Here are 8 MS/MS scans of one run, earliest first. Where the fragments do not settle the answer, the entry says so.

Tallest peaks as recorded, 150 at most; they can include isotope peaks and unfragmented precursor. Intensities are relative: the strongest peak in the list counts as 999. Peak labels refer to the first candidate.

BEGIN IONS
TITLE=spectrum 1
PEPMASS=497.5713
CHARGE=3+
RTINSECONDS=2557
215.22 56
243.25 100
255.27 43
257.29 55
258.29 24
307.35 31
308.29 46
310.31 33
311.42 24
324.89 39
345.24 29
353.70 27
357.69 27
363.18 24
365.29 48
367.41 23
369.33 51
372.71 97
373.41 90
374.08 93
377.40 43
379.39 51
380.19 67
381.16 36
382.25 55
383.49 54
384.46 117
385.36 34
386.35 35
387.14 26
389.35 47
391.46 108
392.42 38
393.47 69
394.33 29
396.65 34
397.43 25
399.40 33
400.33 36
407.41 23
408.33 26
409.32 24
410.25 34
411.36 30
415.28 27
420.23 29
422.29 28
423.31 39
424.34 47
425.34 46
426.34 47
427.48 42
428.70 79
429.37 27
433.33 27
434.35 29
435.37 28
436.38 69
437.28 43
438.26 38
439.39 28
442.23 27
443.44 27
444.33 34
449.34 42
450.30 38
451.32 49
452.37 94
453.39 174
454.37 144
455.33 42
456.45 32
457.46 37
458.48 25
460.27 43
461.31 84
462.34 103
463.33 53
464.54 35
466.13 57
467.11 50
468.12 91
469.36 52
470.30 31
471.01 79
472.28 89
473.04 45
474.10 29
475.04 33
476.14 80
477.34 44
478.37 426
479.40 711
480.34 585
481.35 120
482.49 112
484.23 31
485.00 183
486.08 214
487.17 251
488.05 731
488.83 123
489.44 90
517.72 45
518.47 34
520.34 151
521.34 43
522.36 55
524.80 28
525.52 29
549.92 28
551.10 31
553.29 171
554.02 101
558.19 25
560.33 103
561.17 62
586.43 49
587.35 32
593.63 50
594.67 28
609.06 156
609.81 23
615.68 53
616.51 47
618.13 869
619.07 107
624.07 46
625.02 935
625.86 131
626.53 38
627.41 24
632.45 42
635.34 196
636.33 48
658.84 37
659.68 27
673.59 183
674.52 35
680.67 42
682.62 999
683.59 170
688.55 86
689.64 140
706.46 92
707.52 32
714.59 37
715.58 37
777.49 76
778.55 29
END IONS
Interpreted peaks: y3 +SER at 391.46 | y4 +E at 520.34 | y5 +D at 635.34 | y6 +A at 706.46 | y8^2 +KA at 453.39 | y10^2 +AE at 553.29 | y11^2 +E[Methyl] at 625.02 | y12^2 +E at 689.64 | b2 +LE at 243.25 | b7-H2O^2 at 384.46 | y3 13C at 392.42 | y4 13C at 521.34 | y5 13C at 636.33 | y6 13C at 707.52
Leading candidate: LEE[Methyl]AEKAADESER
Certainty: possible, 60%
Runners-up: LE[Methyl]EAEKAADESER (unlikely, 25%)
Localization is not certain.

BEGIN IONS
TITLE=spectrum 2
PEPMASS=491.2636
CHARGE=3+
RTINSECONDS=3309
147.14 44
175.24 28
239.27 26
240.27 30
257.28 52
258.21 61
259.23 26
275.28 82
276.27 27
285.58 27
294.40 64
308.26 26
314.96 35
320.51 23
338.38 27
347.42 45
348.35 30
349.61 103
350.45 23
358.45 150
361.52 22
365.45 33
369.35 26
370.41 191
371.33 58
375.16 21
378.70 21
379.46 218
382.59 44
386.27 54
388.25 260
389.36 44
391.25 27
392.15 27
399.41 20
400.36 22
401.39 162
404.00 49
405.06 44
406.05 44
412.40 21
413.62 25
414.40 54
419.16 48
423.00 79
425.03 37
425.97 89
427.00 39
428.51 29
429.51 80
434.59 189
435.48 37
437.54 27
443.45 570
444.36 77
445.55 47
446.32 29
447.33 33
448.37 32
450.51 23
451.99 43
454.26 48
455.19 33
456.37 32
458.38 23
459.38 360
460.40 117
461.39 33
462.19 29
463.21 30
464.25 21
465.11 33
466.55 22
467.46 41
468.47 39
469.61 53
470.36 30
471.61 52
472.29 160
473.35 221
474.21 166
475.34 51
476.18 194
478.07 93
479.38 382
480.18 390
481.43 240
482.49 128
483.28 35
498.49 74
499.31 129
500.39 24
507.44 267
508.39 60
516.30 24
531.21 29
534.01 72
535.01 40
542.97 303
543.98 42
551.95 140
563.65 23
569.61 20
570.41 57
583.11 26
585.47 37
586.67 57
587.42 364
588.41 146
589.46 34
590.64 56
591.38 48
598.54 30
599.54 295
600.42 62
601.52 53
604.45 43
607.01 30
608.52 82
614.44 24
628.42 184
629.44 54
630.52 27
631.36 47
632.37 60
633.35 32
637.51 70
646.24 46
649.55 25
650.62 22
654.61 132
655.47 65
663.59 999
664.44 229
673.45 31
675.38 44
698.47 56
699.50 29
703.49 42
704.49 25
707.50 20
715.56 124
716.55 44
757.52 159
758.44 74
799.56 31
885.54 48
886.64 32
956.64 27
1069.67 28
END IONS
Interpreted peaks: y2 +QK at 275.28 | y3 +L at 388.25 | y4 +A at 459.38 | y5 +Q at 587.42 | y6 +Q at 715.56 | y6^2 at 358.45 | y9^2 +EEE at 551.95 | y10^2 +L at 608.52 | b4 at 499.31 | b5 +E at 628.42 | b6 +E at 757.52 | b6^2 at 379.46 | b7 +Q at 885.54 | b7^2 at 443.45 | b8^2 +Q at 507.44 | b9^2 +A at 542.97 | b11^2 +LQ at 663.59 | b4-H2O at 481.43 | b11-H2O^2 at 654.61 | b10^2 or y10-H2O^2 at 599.54 | y3 13C at 389.36 | y4 13C at 460.40 | b4 13C at 500.39 | y5 13C at 588.41 | b5 13C at 629.44 | y6 13C at 716.55 | b6 13C at 758.44 | b7 13C at 886.64
Leading candidate: KQLEEEQQALQK
Certainty: confident, 99%
Runners-up: none

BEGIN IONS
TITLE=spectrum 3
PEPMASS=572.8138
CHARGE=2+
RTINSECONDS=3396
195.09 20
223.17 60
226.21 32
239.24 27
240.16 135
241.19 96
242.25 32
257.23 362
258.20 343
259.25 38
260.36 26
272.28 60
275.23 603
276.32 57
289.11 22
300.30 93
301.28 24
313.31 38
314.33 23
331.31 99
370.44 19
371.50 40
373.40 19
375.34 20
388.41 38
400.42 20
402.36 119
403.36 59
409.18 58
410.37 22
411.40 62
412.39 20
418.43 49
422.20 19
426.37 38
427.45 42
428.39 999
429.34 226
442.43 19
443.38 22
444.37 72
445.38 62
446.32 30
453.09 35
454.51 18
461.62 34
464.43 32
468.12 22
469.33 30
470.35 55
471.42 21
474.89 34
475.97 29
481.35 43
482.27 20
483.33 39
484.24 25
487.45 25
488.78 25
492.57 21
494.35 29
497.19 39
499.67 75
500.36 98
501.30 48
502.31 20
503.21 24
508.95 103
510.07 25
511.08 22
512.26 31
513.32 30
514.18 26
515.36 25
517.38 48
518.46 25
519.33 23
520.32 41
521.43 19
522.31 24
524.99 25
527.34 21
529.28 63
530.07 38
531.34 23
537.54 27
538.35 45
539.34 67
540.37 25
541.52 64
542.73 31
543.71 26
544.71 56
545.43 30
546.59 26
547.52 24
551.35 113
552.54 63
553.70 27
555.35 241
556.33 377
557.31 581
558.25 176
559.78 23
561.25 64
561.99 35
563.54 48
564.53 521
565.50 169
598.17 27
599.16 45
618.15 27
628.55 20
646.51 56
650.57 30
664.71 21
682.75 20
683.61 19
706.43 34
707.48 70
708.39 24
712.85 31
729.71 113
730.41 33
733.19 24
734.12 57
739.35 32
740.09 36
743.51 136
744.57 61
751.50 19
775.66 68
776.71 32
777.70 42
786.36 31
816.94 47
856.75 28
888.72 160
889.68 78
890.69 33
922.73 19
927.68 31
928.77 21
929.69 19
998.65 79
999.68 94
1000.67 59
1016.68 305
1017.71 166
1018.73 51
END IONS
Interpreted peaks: y4 at 402.36 | y5 +D at 517.38 | y6 +E at 646.51 | y8 +LE at 888.72 | y9 +Q at 1016.68 | y9^2 at 508.95 | b2 +KQ at 257.23 | b6 at 743.51 | b8 +IA at 927.68 | y9-NH3 at 999.68 | b2-H2O at 239.24 | b2-NH3 at 240.16 | b6 13C at 744.57 | y8 13C at 889.68 | b8 13C at 928.77 | y9-NH3 13C at 1000.67 | y9 13C at 1017.71
Leading candidate: KQLEEDIAAK
Certainty: confident, 99%
Runners-up: none

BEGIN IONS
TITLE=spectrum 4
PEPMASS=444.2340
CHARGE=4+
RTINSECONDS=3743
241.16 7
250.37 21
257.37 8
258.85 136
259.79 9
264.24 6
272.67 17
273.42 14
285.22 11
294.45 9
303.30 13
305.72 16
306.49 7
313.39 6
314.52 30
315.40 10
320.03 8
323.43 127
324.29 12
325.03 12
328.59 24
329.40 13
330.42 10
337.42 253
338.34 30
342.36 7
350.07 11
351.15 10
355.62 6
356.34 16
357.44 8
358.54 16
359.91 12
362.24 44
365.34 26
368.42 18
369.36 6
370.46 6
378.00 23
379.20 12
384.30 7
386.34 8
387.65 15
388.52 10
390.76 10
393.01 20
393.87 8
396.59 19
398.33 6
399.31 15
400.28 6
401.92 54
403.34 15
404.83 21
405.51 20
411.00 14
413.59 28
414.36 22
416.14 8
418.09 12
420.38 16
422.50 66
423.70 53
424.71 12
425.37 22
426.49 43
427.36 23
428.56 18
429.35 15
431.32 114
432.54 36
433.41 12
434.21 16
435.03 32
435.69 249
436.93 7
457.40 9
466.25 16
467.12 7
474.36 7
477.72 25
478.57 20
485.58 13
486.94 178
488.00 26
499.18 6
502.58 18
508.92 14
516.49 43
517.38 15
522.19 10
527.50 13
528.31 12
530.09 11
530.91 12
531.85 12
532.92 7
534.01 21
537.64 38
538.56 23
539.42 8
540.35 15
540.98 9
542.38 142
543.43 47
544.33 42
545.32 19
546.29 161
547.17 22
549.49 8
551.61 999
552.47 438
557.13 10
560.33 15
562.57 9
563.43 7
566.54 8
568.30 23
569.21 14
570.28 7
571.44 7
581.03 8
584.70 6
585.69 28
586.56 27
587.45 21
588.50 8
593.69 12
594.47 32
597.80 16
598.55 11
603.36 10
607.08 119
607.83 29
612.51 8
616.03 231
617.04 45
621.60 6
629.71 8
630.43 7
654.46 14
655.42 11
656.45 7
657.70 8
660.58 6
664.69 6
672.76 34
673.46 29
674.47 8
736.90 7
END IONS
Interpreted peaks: y4 at 516.49 | y4^2 at 258.85 | y8^2 at 486.94 | y9^2 +E at 551.61 | y10^2 +E at 616.03 | b3 +C[Propionamide]KQ at 431.32 | b5 +LE at 673.46 | b5^2 at 337.42 | y9-H2O^2 at 542.38 | y10-H2O^2 at 607.08 | y4 13C at 517.38 | b5 13C at 674.47
Leading candidate: C[Propionamide]KQLEEEQQALQKK
Certainty: probable, 85%
Runners-up: none

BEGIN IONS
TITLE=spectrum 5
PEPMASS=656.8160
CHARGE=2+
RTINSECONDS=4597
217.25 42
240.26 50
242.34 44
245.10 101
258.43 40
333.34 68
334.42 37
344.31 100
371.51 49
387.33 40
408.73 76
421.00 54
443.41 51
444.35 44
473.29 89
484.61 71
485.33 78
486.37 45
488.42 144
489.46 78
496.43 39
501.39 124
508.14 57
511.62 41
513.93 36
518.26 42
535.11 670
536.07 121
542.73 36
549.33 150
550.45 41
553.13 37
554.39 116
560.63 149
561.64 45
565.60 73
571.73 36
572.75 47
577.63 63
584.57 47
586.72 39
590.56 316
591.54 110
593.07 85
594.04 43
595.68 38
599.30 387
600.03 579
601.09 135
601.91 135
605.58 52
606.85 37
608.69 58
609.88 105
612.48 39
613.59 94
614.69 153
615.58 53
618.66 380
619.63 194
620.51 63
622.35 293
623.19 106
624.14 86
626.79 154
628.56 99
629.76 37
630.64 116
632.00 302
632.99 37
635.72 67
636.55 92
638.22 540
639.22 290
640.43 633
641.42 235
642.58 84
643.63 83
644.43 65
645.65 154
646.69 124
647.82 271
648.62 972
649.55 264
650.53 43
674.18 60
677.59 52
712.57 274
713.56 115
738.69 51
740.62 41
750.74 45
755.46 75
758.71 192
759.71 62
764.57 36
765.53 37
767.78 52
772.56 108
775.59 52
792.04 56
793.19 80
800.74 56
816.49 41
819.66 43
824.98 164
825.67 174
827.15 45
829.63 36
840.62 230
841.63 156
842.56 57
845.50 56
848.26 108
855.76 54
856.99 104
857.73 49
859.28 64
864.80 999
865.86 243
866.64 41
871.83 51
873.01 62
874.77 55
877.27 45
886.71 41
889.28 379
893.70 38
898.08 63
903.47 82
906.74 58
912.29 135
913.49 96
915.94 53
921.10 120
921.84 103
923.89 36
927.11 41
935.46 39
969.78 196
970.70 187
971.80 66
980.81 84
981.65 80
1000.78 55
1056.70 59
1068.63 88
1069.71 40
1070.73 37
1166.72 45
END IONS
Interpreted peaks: y3 +SVK at 333.34 | y5 +SE at 549.33 | y6 +Y at 712.57 | y7 +K at 840.62 | y8 +E at 969.78 | y9 +V at 1068.63 | y9^2 at 535.11 | y10^2 +E at 599.30 | b2 +DE at 245.10 | b3 +V at 344.31 | b4 +E at 473.29 | b6 +KY at 764.57 | b10 at 1166.72 | a2 at 217.25 | y5 13C at 550.45 | y6 13C at 713.56 | y7 13C at 841.63 | y9 13C at 1069.71
Leading candidate: DEVEKYSESVK
Certainty: confident, 98%
Runners-up: none

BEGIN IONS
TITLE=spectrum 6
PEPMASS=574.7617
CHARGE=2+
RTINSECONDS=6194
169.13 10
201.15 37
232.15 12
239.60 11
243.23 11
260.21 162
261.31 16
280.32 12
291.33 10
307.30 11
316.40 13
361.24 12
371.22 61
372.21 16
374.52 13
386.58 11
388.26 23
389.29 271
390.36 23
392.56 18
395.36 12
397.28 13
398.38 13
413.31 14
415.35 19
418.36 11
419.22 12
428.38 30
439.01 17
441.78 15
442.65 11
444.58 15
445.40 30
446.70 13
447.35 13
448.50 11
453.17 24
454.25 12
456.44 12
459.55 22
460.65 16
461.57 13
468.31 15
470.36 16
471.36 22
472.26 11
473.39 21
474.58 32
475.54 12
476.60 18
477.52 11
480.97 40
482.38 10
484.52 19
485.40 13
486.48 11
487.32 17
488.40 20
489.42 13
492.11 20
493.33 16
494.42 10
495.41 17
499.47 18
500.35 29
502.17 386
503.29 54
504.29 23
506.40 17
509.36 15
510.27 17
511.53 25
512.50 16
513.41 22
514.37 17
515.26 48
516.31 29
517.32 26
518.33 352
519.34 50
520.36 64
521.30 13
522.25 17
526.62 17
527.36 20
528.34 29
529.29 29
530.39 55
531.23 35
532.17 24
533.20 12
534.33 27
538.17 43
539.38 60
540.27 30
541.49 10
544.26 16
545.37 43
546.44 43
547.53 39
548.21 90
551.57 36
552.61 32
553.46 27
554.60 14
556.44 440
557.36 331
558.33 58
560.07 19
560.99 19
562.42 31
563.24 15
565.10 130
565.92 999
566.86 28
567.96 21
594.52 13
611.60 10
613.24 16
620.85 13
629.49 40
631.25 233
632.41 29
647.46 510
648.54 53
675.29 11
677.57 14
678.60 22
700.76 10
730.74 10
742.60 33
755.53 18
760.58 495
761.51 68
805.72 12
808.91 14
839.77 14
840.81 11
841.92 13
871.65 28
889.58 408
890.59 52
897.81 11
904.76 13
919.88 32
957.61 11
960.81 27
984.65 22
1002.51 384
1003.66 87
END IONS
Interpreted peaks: y4 at 518.33 | y5 +E at 647.46 | y6 +L at 760.58 | y7 +E at 889.58 | b4 at 502.17 | b5 +E at 631.25 | b8 +EEL at 1002.51 | y4-H2O at 500.35 | y5-H2O at 629.49 | b8-H2O at 984.65 | b2 or y2 at 260.21 | y3 or b3 at 389.29 | precursor-H2O^2 at 565.92 | b4 13C at 503.29 | y4 13C at 519.34 | b5 13C at 632.41 | y5 13C at 648.54 | y6 13C at 761.51 | y7 13C at 890.59 | b8 13C at 1003.66
Leading candidate: [Formyl]-C[Carbamidomethyl]AELEEELK
Certainty: probable, 90%
Runners-up: none

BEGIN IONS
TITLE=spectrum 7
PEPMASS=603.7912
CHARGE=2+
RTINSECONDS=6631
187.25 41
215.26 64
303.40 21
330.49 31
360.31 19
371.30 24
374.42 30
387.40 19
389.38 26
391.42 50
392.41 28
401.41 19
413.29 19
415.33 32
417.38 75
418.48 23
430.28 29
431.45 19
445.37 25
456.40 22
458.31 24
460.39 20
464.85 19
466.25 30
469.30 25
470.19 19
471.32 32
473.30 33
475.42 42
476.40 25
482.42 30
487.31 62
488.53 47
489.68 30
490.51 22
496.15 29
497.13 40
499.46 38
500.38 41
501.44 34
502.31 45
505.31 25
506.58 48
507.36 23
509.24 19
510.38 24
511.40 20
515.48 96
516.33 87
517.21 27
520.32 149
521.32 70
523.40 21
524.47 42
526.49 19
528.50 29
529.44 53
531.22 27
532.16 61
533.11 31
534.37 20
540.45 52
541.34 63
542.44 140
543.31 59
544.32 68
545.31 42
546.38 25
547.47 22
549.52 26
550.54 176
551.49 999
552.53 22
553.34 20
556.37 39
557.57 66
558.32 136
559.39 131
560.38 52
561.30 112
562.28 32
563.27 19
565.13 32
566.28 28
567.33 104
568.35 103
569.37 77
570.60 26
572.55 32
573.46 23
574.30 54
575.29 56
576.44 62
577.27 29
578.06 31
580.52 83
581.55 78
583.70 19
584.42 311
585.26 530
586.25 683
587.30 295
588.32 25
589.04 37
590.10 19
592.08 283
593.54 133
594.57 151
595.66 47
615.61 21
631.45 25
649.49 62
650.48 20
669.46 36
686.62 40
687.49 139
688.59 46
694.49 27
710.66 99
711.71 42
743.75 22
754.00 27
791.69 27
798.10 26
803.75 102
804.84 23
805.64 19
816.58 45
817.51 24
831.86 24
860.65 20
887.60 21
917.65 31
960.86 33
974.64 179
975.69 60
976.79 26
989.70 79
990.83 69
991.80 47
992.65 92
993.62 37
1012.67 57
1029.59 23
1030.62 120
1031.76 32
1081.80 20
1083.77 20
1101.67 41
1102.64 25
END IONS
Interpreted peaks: y4 at 391.42 | y5 +E at 520.32 | y6 +E at 649.49 | y9 +DDL at 992.65 | b2 +TI at 215.26 | b4 +DD at 445.37 | b5 +L at 558.32 | b6 +E at 687.49 | b7 +E at 816.58 | b8 +T at 917.65 | b9 +L at 1030.62 | b10 +A at 1101.67 | y9-H2O at 974.64 | b6-H2O at 669.46 | a2 at 187.25 | y5 13C at 521.32 | y6 13C at 650.48 | b6 13C at 688.59 | b7 13C at 817.51 | y9-H2O 13C at 975.69 | y9 13C at 993.62 | b9 13C at 1031.76 | b10 13C at 1102.64
Leading candidate: TIDDLEETLAS
Certainty: probable, 90%
Runners-up: none

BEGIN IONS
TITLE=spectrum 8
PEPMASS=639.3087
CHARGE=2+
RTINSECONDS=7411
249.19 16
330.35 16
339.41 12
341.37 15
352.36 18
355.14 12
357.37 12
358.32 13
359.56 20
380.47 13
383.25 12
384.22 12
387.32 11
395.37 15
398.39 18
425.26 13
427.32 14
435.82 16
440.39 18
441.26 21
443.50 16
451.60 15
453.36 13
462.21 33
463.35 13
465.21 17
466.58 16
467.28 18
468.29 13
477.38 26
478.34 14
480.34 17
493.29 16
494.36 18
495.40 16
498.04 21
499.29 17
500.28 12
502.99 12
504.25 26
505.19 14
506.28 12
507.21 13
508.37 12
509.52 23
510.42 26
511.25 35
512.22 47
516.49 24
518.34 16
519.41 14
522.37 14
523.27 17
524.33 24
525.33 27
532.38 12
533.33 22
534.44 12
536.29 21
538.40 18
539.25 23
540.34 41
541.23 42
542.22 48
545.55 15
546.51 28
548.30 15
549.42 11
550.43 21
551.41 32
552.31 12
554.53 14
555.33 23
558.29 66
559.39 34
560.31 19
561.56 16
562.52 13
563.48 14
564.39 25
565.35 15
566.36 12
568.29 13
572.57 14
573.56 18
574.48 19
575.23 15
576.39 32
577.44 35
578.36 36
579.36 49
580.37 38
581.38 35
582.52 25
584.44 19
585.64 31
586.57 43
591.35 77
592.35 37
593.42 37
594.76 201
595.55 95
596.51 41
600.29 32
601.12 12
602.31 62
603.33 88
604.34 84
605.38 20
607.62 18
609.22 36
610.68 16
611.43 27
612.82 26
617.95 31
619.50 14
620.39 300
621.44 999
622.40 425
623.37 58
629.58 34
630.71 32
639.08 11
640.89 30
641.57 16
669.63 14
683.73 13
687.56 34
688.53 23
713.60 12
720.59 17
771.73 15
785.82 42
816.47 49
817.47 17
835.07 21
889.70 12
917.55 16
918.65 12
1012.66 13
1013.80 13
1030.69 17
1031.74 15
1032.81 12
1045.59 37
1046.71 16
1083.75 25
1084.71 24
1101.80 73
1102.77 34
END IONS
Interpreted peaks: y5 at 462.21 | y6 +E at 591.35 | b5 at 558.29 | b7 +EE at 816.47 | y10-H2O at 1045.59 | b5-H2O at 540.34 | y5 13C at 463.35 | y6 13C at 592.35 | b7 13C at 817.47 | y10-H2O 13C at 1046.71
Leading candidate: TIDDLEETLASA
Certainty: probable, 90%
Runners-up: none

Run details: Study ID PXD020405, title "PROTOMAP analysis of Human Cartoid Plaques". Origin (species): Homo sapiens. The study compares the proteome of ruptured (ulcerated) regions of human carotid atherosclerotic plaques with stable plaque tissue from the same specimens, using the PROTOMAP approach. The sample: material: carotid atherosclerotic plaque tissue; clinical group: carotid atherosclerosis; method: SDS-PAGE in-gel tryptic digest, label-free LC-MS/MS; fraction: gel band 14. The protease used was trypsin. Fragmentation type: CID. The fragment scans are low resolution (about ±0.5 m/z).